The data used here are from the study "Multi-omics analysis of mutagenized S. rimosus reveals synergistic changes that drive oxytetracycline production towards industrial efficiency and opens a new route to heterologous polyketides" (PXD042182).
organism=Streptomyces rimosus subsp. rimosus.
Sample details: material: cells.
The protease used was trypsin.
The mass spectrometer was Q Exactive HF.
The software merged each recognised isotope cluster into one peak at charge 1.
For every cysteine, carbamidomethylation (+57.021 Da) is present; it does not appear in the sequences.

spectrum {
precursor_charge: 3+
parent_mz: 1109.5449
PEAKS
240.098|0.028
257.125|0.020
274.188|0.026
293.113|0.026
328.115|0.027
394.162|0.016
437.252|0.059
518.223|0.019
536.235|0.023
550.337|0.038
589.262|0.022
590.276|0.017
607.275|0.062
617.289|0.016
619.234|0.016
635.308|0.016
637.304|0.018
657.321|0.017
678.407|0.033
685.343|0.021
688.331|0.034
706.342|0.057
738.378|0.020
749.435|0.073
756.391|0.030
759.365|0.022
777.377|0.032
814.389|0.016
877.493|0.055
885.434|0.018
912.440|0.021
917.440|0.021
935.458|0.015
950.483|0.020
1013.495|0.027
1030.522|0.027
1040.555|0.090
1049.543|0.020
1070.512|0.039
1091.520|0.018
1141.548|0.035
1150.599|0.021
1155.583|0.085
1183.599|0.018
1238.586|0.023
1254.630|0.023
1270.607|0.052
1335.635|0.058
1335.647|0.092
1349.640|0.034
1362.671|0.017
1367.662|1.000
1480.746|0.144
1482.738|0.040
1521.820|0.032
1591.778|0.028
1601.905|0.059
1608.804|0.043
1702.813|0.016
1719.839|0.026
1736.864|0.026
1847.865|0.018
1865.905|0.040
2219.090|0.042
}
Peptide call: YETAAAVAGTLADQVEQQLPDDYQAQLYVR
Estimated confidence: very high
Modifications: none
Elemental formula: C146H224N38O51
Theoretical neutral mass: 3325.6103 Da
Intensity explained: 72%
Backbone bonds with an ion: 20 of 29
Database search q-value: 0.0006
From protein: Peptidase M16 inactive domain protein (SRIMR7_10005, A0ABY3YWU7)
Location: 384-413
Taxon: Streptomyces rimosus
Precursor neutral mass: 3325.613 Da
Order taken from the database: Y1-E2, G9-T10, L11-V15, A25-Q26, V29-R30
Identified fragments: y11 1367.662, y12 1480.746, y8 1040.555, y9 1155.583, y6 749.435, b6 607.275, y3 437.252, b7 706.342, y7 877.493, y10 1270.607, y13 1608.804, y15 1865.905, y4 550.337, y11-H2O 1349.640, b7-H2O 688.331, b8 777.377, y13-NH3 1591.778, internal PDD 328.115, b11-H2O 1030.522, y2 274.188, b2 293.113, y14-NH3 1719.839, y14 1736.864, b5 536.235, b6-H2O 589.262, b8-H2O 759.365, b10-H2O 917.440, internal QQ 257.125, b5-H2O 518.223, internal PDDYQ 619.234, b3 394.162, b10 935.458